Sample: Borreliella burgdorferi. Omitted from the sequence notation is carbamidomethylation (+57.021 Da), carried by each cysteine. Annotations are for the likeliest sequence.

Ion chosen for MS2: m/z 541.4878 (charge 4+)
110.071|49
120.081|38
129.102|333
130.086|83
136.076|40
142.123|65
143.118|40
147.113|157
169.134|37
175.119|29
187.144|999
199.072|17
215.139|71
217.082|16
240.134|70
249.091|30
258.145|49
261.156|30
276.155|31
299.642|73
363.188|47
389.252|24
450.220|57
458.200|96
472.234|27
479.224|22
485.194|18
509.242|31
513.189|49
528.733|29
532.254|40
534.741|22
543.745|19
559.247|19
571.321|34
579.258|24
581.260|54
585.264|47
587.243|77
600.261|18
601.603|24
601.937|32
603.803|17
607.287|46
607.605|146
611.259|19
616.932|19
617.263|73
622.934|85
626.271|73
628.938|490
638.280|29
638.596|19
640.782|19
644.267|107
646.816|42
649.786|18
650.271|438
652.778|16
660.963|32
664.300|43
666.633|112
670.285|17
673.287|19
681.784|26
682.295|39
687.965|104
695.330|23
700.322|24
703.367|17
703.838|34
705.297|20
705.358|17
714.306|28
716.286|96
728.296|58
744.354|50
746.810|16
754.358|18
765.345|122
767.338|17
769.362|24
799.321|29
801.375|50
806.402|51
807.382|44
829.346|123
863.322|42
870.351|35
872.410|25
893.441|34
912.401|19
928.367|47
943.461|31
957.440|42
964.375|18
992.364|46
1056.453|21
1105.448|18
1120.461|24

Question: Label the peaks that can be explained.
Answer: 147.113 [y1]; 276.155 [y2]; 363.188 [y3]; 450.220 [y4]; 581.260 [y5]; 728.296 [y6]; 829.346 [y7]; 957.440 [y8]; 479.224 [y8^2]; 543.745 [y9^2]; 617.263 [y10^2]; 681.784 [y11^2]; 650.271 [y16^3]; 687.965 [y17^3]; 215.139 [b2]; 801.375 [b7]; 129.102 [y1-H2O]; 130.086 [y1-NH3]; 258.145 [y2-H2O]; 664.300 [y6-CH4SO]; 765.345 [y7-CH4SO]; 893.441 [y8-CH4SO]; 534.741 [y9-H2O^2]; 585.264 [y10-CH4SO^2]; 649.786 [y11-CH4SO^2]; 912.401 [b8-H2O]; 187.144 [a2]; 199.072 [internal SE-H2O]; 217.082 [internal SE]; 249.091 [internal TM[Oxidation]]; 458.200 [internal GRED]; 682.295 [y11^2 iso1]

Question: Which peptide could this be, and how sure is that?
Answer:
  TIGREDEEM[Oxidation]EKTM[Oxidation]MSSEK [0.85]
  TIGREDEEM[Oxidation]EKTMM[Oxidation]SSEK [0.15]
Too few site-determining ions to place the modification firmly.

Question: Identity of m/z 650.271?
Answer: Ion: y16^3. m/z: 650.271. Corresponds to the last 16 residues (GREDEEMEKTMMSSEK), charge 3+.

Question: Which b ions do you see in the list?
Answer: b2 and b7.

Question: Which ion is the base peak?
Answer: The ion at m/z 187.144 is a2, corresponding to the first 2 residues (TI), charge 1+, minus CO.

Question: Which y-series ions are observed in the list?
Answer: y1, y2, y3, y4, y5, y6, y7, y8, y9, y10, y11, y16 and y17.